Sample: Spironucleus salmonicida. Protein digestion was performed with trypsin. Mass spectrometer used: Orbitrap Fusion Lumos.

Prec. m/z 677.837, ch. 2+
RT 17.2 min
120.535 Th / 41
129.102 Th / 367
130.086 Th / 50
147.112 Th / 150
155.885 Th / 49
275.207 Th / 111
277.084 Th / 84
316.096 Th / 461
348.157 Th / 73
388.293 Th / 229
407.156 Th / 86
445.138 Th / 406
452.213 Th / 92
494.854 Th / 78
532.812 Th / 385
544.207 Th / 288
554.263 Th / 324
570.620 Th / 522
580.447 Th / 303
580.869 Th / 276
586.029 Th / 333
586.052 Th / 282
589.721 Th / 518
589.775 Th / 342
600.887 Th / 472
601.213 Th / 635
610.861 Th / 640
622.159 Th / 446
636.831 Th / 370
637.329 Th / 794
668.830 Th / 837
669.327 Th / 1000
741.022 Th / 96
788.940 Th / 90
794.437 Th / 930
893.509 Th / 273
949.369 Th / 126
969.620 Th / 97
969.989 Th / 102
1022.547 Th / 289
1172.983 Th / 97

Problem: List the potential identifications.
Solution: QGM(ox)EVYNELKK, 0.99

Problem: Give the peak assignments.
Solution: 669.327 p-17^2, 794.437 y6, 668.830 p-18^2, 316.096 b3-17, 445.138 b4-17, 129.102 y1-18, 1022.547 y8, 544.207 b5-17, 893.509 y7, 388.293 y3, 147.112 y1, 949.369 b8-18, 275.207 y2, 407.156 internal YNE, 130.086 y1-17

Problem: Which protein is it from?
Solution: phosphopyruvate hydratase (SS50377_18523, V6LEX0), residues 185 to 195.

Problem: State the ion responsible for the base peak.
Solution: That peak, m/z 669.327, is p-17^2: the whole peptide after loss of ammonia.

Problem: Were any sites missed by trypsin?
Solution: Yes, 1; the enzyme did not cut after K10.

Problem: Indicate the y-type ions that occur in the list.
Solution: y1, y2, y3, y6, y7 and y8.